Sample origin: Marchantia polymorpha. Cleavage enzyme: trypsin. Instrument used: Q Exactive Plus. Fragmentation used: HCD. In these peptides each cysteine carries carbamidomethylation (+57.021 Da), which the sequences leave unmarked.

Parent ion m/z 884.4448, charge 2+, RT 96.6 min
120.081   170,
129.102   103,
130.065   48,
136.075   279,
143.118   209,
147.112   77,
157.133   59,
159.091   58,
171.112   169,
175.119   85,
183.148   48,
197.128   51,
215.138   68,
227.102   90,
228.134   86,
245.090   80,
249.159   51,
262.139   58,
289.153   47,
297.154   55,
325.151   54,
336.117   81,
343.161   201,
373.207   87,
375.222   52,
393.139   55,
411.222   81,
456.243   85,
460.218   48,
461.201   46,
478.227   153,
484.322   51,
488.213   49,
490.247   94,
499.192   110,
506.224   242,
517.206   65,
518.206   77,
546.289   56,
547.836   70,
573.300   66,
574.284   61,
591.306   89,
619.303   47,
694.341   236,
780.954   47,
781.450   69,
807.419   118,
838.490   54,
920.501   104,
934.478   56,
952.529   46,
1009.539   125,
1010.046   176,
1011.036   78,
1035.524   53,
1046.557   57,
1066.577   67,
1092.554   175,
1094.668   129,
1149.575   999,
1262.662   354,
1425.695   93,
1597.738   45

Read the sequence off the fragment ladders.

The precursor at m/z 884.4448, charge 2+, has a neutral mass of 1766.875 Da.

Reading the y ions from the C-terminus, with water plus a proton (19.018) as the start:
y1 147.112: +128.094 = K
y2 262.139: +115.027 = D
y3 375.222: +113.083 = L/I
y4 490.247: +115.025 = D
y6 694.341: +204.094 = a mass that would fit F + G
y7 807.419: +113.078 = L/I
y8 920.501: +113.082 = L/I
y9 1035.524: +115.023 = D
y10 1092.554: +57.030 = G
y11 1149.575: +57.021 = G
y12 1262.662: +113.087 = L/I
From the final y ion to the full peptide (MH+): 505.22 = a gap (residues unknown)

The b-ion series, read from the N-terminus, with a start of 1.007 (one proton):
b2 171.112: +170.105 = a mass that would fit A + V, or G + L/I
b3 228.134: +57.022 = G
b4 343.161: +115.027 = D
b5 506.224: +163.063 = Y
b6 619.303: +113.079 = L/I

Sequence with mass gaps: (170.105 Da)GDYLGGDLL(204.094 Da)DLDK. Read L as L or I.

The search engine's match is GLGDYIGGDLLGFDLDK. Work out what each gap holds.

- GL: calculated 170.106, observed 170.105
- GF: calculated 204.090, observed 204.094
Total: 1766.873 Da calculated, 1766.875 Da from the precursor.

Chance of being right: 99%
Interpreted peaks: 120.081 (F immonium), 129.102 (y1-H2O), 136.075 (Y immonium), 143.118 (a2), 147.112 (y1), 171.112 (b2), 228.134 (b3), 262.139 (y2), 325.151 (b4-H2O), 336.117 (int. GDY), 343.161 (b4), 375.222 (y3), 478.227 (a5), 488.213 (b5-H2O), 490.247 (y4), 506.224 (b5), 619.303 (b6), 694.341 (y6), 807.419 (y7), 920.501 (y8), 1035.524 (y9), 1092.554 (y10), 1149.575 (y11), 1262.662 (y12)